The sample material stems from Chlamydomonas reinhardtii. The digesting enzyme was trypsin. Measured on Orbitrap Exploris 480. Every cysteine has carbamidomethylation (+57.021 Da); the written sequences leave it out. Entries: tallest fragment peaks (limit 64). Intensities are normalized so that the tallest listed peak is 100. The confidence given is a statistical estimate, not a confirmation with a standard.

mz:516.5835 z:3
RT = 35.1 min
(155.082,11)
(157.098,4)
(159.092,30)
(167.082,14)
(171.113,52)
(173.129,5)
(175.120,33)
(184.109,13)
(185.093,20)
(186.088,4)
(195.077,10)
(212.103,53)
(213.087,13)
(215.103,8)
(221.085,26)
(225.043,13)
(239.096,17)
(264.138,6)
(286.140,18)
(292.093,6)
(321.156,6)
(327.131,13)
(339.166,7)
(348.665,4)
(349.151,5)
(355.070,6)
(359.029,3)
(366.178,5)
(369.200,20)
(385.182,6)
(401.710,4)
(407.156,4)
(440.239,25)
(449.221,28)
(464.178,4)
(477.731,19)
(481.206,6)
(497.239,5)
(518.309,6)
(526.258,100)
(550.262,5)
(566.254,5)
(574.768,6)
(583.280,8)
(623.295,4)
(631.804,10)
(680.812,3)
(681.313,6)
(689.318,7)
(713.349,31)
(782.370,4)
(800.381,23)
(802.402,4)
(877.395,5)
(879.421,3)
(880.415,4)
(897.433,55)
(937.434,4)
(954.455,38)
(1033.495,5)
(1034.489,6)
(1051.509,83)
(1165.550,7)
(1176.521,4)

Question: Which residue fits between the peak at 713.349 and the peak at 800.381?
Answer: Gap of 87.032 observed, consistent with residue mass 87.032 for serine (S).

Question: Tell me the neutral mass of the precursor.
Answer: From (m/z − 1.00728) × 3 we get 1546.729 Da.

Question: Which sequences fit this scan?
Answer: AVDPNPGPSWSAGHR (confidence 99%)

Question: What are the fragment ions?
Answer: y10++ at 526.258; y10 at 1051.509; y8 at 897.433; PN internal at 212.103; b2 at 171.113; y9 at 954.455; y1 at 175.120; y6 at 713.349; imm. W at 159.092; y8++ at 449.221; y4 at 440.239; y7 at 800.381; PS internal at 185.093; y3 at 369.200; y9++ at 477.731; b3 at 286.140; PS-H2O internal at 167.082; DP internal at 213.087; PN-CO internal at 184.109; DPN internal at 327.131; PG internal at 155.082; y12++ at 631.804; VD internal at 215.103; y11++ at 583.280; y13++ at 689.318; y11 at 1165.550; PGPS internal at 339.166; y11-NH3++ at 574.768; y5++ at 264.138; y13-NH3++ 13C at 681.313; y10-NH3 at 1034.489; b5 at 497.239; PNPG internal at 366.178; PNPGPS internal at 550.262; y10-H2O at 1033.495; y8-NH3 at 880.415; PS-CO internal at 157.098; y6-NH3++ at 348.665; y9-NH3 at 937.434; y12-NH3++ at 623.295; y7-H2O at 782.370; y13-NH3++ at 680.812; y8-H2O at 879.421